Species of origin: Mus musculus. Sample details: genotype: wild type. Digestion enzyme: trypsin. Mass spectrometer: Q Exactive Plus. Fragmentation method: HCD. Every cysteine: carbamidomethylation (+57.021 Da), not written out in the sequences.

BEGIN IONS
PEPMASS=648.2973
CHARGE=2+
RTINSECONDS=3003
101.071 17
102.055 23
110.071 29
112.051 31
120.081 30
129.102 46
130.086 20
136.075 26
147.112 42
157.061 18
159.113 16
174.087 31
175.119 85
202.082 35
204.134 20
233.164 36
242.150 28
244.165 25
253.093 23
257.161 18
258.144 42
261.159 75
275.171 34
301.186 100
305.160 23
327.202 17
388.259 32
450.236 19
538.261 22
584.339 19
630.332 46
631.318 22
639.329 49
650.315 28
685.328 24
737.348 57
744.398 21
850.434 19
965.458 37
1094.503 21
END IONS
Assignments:
m/z 147.11: y1
m/z 450.24: y4
m/z 650.32: y6
m/z 737.35: y7
m/z 850.43: y8
m/z 965.46: y9
m/z 1094.50: y10
m/z 202.08: b2
m/z 129.10: y1-18
m/z 130.09: y1-17
m/z 174.09: a2
m/z 102.06: E immonium
Possible identities:
  NSEDLSAETMAK (90%)
PTMs: none | Calculated mass: 1294.5711 Da | Explained intensity: 29% | Backbone bonds with an ion: 7 of 11 | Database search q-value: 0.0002 | From protein: Protein phosphatase methylesterase 1 (Ppme1, Q8BVQ5) | Residues: 122-133